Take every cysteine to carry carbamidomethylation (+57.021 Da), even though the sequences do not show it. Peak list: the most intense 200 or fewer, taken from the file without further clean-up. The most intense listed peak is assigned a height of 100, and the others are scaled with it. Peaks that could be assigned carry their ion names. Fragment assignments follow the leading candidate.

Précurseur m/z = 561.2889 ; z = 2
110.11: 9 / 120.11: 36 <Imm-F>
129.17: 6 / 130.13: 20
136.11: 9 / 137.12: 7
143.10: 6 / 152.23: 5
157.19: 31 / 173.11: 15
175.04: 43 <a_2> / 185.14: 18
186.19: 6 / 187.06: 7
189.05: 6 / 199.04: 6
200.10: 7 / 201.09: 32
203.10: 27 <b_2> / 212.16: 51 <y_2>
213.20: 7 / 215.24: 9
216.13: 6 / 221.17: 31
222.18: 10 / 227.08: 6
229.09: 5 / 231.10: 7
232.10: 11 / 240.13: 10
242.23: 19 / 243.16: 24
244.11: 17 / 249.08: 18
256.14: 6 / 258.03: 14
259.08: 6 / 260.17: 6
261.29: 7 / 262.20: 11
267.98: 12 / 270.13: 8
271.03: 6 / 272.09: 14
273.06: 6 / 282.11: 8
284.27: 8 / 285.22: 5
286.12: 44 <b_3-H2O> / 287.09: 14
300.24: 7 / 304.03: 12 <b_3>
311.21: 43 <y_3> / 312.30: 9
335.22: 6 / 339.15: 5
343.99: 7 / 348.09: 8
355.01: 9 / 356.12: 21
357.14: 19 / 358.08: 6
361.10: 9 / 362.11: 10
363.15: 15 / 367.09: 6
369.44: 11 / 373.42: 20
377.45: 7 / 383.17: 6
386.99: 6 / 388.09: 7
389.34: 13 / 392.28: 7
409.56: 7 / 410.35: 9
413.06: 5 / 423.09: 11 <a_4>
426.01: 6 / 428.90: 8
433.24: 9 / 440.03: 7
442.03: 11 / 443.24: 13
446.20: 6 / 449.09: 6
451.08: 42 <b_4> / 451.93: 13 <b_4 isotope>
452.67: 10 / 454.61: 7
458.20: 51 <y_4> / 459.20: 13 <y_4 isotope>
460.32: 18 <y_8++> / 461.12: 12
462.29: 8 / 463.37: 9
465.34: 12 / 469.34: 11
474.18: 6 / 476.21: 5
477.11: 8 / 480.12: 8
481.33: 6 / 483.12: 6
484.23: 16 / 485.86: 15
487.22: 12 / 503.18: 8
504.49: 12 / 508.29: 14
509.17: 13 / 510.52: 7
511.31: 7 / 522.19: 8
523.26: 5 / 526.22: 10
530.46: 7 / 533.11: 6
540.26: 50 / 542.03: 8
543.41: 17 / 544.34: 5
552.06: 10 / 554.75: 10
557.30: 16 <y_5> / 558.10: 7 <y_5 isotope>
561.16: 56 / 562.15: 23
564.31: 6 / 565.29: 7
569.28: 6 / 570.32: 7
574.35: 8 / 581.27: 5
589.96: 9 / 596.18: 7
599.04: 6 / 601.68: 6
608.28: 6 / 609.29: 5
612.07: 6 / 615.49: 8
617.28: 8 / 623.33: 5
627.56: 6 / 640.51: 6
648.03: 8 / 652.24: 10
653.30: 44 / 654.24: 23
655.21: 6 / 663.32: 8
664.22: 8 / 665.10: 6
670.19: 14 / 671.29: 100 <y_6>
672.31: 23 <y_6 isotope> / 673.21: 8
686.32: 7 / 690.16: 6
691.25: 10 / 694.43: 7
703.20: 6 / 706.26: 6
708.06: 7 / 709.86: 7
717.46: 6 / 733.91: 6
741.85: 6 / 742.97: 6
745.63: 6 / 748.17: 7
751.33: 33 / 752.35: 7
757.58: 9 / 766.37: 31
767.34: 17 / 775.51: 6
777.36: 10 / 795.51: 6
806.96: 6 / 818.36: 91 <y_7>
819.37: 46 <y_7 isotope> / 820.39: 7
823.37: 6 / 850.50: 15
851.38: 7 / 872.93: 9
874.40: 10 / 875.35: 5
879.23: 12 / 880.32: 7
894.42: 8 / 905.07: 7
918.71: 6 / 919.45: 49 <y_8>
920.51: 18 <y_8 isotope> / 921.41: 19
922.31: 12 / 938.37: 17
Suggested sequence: DSTFNVFVGK[Label:13C(6)15N(2)] (confident)
Mods: a heavy SILAC label on K10 | Molecular formula: C45[13C]6H76N10[15N]2O16 | Backbone bonds with an ion: 7 of 9 | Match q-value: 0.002

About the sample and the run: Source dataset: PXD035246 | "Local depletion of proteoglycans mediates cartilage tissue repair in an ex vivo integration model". The material is from Sus scrofa domesticus. The sample: material: articular cartilage explant; medium: SILAC DMEM with 10% dialyzed FBS, heavy arginine and lysine. Digest: trypsin. For these measurements the instrument was Orbitrap Fusion Lumos and fragmentation was done by HCD. Low-resolution MS/MS; allow 0.5 m/z on fragment masses.